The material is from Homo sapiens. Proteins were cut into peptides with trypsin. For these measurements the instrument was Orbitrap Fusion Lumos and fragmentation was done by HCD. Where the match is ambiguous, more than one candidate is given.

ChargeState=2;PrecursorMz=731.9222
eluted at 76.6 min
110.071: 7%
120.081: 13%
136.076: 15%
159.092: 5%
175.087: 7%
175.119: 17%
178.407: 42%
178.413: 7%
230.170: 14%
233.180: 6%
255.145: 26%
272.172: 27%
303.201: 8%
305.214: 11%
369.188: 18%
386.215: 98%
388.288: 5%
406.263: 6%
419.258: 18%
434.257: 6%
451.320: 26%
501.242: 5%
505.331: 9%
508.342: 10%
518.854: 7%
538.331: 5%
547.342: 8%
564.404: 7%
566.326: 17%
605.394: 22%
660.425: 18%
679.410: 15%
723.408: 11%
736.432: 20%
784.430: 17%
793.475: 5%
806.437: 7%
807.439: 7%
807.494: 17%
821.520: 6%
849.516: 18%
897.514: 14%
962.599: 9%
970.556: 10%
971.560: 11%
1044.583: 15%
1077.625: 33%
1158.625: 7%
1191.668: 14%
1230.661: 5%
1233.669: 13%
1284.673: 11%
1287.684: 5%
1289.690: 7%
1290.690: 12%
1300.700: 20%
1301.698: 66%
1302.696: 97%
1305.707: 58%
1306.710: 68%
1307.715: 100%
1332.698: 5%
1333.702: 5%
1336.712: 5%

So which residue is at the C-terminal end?
R (arginine).

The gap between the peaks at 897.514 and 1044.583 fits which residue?
Between the peaks lies a gap of 147.069, matching phenylalanine (F), for which the residue mass is 147.068.

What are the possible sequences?
(tmtpro)-NFLGLLDNPR
Posterior probability: 99%
Could also be: none

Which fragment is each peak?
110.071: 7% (n/a)
120.081: 13% (immonium F)
136.076: 15% (n/a)
159.092: 5% (n/a)
175.087: 7% (n/a)
175.119: 17% (y1)
178.407: 42% (n/a)
178.413: 7% (n/a)
230.170: 14% (n/a)
233.180: 6% (n/a)
255.145: 26% (y2-NH3)
272.172: 27% (y2)
303.201: 8% (n/a)
305.214: 11% (cleaved tag)
369.188: 18% (y3-NH3)
386.215: 98% (y3)
388.288: 5% (n/a)
406.263: 6% (n/a)
419.258: 18% (b1)
434.257: 6% (n/a)
451.320: 26% (n/a)
501.242: 5% (y4)
505.331: 9% (n/a)
508.342: 10% (n/a)
518.854: 7% (n/a)
538.331: 5% (a2)
547.342: 8% (n/a)
564.404: 7% (n/a)
566.326: 17% (b2)
605.394: 22% (n/a)
660.425: 18% (n/a)
679.410: 15% (b3)
723.408: 11% (precursor-NH3²⁺)
736.432: 20% (b4)
784.430: 17% (y7)
793.475: 5% (n/a)
806.437: 7% (n/a)
807.439: 7% (n/a)
807.494: 17% (n/a)
821.520: 6% (a5)
849.516: 18% (b5)
897.514: 14% (y8)
962.599: 9% (b6)
970.556: 10% (n/a)
971.560: 11% (n/a)
1044.583: 15% (y9)
1077.625: 33% (b7)
1158.625: 7% (n/a)
1191.668: 14% (b8)
1230.661: 5% (n/a)
1233.669: 13% (n/a)
1284.673: 11% (n/a)
1287.684: 5% (n/a)
1289.690: 7% (n/a)
1290.690: 12% (n/a)
1300.700: 20% (n/a)
1301.698: 66% (n/a)
1302.696: 97% (n/a)
1305.707: 58% (n/a)
1306.710: 68% (n/a)
1307.715: 100% (n/a)
1332.698: 5% (n/a)
1333.702: 5% (n/a)
1336.712: 5% (n/a)

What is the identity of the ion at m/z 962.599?
The signal at m/z 962.599 corresponds to b6, namely the first 6 residues (NFLGLL), charge 1+.